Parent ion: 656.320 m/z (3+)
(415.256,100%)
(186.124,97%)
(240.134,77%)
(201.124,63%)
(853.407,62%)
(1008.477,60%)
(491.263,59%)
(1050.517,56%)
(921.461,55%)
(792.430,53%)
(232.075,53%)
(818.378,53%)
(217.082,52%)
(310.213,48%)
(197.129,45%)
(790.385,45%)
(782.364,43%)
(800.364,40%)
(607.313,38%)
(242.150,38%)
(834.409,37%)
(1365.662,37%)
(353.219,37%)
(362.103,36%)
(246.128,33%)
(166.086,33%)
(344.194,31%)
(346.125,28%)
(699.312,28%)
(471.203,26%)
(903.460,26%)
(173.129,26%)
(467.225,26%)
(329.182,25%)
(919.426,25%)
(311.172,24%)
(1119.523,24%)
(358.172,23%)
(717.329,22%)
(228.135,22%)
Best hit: EKAC(+57.02)IDTVEEGKMTKDL
Estimated confidence: firm
Elemental formula: C81H139N21O31S2
Theoretical neutral mass: 1965.9387 Da
Bond coverage: 7 of 16
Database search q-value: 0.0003
Order not fixed by the main ion series: E1-A3, C4-I5, G11-K12, M13-L17
Labelled peaks:
m/z 607.313: y5
m/z 792.430: y7
m/z 1050.517: y9
m/z 1365.662: y12
m/z 329.182: b3
m/z 717.329: b6
m/z 818.378: b7
m/z 903.460: y8-H2O
m/z 240.134: b2-H2O
m/z 311.172: b3-H2O
m/z 471.203: b4-H2O
m/z 699.312: b6-H2O
m/z 800.364: b7-H2O

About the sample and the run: The biological material was derived from Caenorhabditis elegans. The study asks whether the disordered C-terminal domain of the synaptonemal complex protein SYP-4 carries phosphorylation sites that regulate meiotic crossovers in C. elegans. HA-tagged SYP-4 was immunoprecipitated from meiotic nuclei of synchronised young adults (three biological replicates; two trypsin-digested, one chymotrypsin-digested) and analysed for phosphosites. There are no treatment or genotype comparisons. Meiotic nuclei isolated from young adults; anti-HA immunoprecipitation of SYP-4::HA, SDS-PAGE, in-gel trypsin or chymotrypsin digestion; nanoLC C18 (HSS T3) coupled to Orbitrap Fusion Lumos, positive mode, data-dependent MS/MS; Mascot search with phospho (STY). Experimental condition: strain: syp-4::ha(ie29); gfp::cosa-1(meIs8); genotype: HA-tagged SYP-4, GFP-tagged COSA-1; material: meiotic nuclei from germline; time: young adult (48 hours after L1); medium: peptone-enriched nematode growth medium with E. coli OP50; treatment: bait: anti-HA antibody (SYP-4::HA); extract: anti-HA immunoprecipitation, in-gel digestion. Digestion protease: chymotrypsin.